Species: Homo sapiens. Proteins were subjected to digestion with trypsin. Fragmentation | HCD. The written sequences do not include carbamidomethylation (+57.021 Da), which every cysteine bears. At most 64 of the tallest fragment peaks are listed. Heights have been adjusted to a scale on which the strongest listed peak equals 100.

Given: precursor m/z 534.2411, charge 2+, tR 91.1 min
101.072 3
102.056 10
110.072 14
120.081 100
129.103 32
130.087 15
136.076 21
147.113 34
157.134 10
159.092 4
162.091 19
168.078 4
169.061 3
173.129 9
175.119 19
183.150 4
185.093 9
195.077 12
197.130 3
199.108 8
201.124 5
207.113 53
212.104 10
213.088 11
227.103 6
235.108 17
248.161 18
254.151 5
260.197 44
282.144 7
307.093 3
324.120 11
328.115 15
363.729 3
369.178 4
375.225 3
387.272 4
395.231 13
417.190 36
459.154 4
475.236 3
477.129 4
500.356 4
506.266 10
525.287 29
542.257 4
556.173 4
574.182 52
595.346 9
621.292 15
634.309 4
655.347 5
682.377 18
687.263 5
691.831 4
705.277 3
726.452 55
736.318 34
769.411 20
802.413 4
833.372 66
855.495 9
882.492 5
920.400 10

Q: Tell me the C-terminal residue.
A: Lysine, written K.

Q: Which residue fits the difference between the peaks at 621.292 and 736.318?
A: That is a gap of 115.026, so it matches aspartate (D) (residue mass 115.027).

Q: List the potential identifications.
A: FSPDDMDLK
Est. probability: 0.99

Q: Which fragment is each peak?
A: 120.081 [F immonium], 833.372 [y7], 207.113 [a2], 574.182 [PDDMD internal], 260.197 [y2], 417.190 [y7(2+)], 147.113 [y1], 736.318 [y6], 129.103 [y1-18], 235.108 [b2], 130.087 [y1-17], 621.292 [y5], 328.115 [PDD internal], 213.088 [PD internal], 920.400 [y8], 506.266 [y4], 185.093 [SP internal], 687.263 [PDDMDL internal], 477.129 [DDMD internal], 459.154 [PDDM internal], 375.225 [y3]